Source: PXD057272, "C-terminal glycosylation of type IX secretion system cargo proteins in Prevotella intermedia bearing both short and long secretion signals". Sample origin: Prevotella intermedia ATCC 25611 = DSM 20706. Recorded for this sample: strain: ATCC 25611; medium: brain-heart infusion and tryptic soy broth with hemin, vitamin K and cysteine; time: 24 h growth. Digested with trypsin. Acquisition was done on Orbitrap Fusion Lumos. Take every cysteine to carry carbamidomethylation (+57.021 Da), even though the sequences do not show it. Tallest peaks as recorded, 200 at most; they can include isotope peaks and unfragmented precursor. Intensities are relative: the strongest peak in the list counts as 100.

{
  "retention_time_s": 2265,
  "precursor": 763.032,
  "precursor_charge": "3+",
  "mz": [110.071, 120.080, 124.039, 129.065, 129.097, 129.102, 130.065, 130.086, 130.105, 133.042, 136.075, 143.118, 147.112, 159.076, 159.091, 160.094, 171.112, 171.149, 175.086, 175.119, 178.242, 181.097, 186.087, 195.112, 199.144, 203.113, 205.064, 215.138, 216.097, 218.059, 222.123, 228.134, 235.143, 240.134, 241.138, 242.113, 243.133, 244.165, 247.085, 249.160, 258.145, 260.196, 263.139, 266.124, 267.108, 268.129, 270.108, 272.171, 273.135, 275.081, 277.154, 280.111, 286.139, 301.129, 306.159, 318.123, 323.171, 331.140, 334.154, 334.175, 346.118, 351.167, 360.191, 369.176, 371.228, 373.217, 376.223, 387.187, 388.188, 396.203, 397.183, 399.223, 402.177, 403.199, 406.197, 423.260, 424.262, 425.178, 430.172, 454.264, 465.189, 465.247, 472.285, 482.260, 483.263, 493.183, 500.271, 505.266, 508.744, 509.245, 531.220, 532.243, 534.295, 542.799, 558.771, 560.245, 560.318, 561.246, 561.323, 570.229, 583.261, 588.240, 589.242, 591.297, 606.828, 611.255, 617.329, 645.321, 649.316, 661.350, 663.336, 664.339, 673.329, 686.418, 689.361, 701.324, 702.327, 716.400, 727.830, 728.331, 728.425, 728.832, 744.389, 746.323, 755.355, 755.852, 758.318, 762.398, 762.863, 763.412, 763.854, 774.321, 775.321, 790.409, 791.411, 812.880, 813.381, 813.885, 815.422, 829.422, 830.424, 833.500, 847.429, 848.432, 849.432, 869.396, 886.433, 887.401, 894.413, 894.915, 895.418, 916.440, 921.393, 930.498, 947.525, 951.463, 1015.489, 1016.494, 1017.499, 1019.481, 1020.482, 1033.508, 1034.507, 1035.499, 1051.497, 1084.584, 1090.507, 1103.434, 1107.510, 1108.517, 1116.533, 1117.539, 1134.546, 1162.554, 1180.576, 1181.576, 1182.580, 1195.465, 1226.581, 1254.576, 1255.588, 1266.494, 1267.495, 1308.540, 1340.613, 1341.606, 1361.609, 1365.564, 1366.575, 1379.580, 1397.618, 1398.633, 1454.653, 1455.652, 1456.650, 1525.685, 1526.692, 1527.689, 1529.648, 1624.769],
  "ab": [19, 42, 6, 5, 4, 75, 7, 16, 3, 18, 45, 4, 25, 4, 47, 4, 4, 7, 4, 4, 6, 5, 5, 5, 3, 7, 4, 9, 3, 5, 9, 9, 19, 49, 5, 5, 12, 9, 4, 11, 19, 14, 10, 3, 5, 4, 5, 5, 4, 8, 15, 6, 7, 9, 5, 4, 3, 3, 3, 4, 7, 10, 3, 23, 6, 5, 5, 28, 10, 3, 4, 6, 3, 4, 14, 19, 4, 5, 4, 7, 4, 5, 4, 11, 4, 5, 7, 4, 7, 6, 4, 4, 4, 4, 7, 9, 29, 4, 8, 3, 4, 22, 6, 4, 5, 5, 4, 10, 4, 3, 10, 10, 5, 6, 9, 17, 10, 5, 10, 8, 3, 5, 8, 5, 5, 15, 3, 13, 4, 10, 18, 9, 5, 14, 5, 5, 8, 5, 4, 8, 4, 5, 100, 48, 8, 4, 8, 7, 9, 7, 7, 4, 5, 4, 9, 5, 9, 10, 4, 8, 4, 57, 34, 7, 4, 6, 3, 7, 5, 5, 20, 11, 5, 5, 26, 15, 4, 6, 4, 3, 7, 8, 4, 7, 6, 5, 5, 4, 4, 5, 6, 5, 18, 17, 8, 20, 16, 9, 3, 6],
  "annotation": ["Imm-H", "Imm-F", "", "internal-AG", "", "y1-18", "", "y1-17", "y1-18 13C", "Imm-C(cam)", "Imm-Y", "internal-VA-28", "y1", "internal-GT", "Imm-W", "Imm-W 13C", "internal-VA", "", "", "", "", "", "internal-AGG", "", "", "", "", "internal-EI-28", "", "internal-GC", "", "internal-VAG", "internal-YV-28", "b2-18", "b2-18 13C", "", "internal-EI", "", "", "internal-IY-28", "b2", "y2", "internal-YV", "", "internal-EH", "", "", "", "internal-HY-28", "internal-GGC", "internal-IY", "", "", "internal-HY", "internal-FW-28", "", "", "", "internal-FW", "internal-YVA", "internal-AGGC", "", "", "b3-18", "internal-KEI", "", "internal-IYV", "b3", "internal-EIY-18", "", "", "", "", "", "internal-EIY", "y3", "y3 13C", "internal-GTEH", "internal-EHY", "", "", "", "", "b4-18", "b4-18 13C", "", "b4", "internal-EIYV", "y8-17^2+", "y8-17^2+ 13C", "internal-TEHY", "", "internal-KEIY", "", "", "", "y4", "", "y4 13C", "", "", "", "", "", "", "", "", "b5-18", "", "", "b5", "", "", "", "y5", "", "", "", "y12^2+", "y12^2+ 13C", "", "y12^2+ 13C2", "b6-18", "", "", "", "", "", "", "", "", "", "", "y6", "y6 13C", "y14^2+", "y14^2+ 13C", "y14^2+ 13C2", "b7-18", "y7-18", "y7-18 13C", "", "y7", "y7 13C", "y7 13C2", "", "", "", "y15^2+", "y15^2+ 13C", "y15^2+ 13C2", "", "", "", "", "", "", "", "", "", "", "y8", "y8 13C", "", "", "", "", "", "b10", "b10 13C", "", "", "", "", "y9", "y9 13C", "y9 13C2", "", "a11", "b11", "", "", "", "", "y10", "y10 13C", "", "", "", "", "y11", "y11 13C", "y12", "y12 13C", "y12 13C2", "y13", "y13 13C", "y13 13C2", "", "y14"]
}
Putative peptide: EKEIYVAGGCFWGTEHYIK
Probability correct: 99%
Modified residues: only the fixed ones
Explained intensity: 67%
Backbone bonds with an ion: 17 of 18
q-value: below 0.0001
Measured neutral mass: 2286.074 Da
Order not fixed by the main ion series: E1-K2